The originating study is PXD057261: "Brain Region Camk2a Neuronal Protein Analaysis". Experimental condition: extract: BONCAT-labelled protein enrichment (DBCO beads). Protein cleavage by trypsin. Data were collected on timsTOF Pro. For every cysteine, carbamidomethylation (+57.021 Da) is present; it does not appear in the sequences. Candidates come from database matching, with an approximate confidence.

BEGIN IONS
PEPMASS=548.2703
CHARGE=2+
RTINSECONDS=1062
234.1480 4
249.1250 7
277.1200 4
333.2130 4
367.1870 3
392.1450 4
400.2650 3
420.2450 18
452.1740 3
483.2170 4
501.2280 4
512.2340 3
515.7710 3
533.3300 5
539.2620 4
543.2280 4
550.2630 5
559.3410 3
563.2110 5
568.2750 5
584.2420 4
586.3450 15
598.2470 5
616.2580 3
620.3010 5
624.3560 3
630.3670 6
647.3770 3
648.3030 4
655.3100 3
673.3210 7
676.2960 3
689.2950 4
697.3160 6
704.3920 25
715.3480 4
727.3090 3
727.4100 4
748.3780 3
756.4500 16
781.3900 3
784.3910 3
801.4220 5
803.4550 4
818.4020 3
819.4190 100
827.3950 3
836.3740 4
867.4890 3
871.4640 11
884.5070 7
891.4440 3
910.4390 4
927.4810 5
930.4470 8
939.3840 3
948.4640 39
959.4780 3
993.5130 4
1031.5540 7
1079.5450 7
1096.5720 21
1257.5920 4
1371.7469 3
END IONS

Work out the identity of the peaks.
y2 (234.15) | a2 (249.13) | b2 (277.12) | y3 (333.21) | b3 (392.15) | y4 (420.25) | y5 (533.33) | parent-18^2+ (539.26) | b5 (563.21) | y6 (647.38) | a6 (648.30) | b6 (676.30) | y7 (704.39) | y8-18 (801.42) | y8 (819.42) | y9-18 (930.45) | y9 (948.46)

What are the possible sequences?
- FEDGNISVSK - very high

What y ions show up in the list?
y2, y3, y4, y5, y6, y7, y8 and y9.

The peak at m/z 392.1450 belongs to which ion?
Peak m/z 392.1450 -> b3: the first 3 residues (FED), charge 1+.

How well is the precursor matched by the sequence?
+1.5 ppm, based on a calculated m/z of 548.2695.